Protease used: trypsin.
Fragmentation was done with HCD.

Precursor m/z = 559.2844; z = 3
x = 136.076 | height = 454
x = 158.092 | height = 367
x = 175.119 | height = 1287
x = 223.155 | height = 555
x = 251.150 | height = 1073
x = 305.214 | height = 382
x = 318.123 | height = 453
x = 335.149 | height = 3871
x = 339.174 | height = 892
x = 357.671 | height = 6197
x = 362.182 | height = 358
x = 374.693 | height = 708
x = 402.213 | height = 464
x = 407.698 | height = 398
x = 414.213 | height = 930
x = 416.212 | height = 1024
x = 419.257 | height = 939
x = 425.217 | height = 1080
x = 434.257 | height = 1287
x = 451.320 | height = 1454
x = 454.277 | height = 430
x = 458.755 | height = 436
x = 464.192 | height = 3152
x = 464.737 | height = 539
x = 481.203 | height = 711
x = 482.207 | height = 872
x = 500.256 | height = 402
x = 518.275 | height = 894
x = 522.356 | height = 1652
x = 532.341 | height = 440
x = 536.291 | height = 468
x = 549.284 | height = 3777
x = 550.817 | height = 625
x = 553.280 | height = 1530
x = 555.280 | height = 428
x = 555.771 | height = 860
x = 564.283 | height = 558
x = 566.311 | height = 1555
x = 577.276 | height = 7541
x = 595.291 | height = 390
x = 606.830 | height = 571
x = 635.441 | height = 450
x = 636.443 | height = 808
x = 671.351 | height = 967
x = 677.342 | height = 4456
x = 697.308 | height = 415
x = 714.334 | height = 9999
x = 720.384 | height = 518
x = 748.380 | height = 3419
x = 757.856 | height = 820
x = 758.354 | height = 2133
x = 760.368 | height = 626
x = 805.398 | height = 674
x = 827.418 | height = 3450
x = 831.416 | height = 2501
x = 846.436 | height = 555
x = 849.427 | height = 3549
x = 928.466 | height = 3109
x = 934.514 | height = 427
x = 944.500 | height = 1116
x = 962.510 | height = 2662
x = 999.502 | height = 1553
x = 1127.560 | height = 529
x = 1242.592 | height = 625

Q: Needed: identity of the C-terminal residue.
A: Residue: arginine (R).

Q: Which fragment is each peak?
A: 175.119 [y(1) +R]; 335.149 [y(2) +C[+57.0215]]; 464.192 [y(3) +E]; 577.276 [y(4) +L]; 714.334 [y(5) +H]; 357.671 [y(5) 2+]; 827.418 [y(6) +L]; 414.213 [y(6) 2+]; 928.466 [y(7) +T]; 464.737 [y(7) 2+]; 999.502 [y(8) +A]; 500.256 [y(8) 2+]; 1127.560 [y(9) +Q]; 564.283 [y(9) 2+]; 1242.592 [y(10) +D]; 434.257 [b(1) +[+304.2071]-E]; 549.284 [b(2) +D]; 677.342 [b(3) +Q]; 748.380 [b(4) +A]; 849.427 [b(5) +T]; 962.510 [b(6) +L]; 606.830 [b(8) 2+ +HL]; 671.351 [b(9) 2+ +E]; 158.092 [y(1)-NH3]; 318.123 [y(2)-NH3]; 697.308 [y(5)-NH3]; 555.280 [y(9)-H2O 2+]; 555.771 [y(9)-NH3 2+]; 831.416 [b(5)-H2O]; 944.500 [b(6)-H2O]; 720.384 [a(4)]; 934.514 [a(6)]; 553.280 [p-H2O 3+]; 223.155 [int(LH-CO)]; 251.150 [int(LH)]; 305.214 [intact tag]

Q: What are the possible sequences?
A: [+304.2071]-EDQATLHLEC[+57.0215]R
Certainty: near certain, 99%
Next best: -

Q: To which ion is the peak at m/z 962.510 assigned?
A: m/z 962.510 is due to b(6), that is, the first 6 residues (EDQATL), charge 1+.

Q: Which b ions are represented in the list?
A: b1, b2, b3, b4, b5, b6, b8 and b9.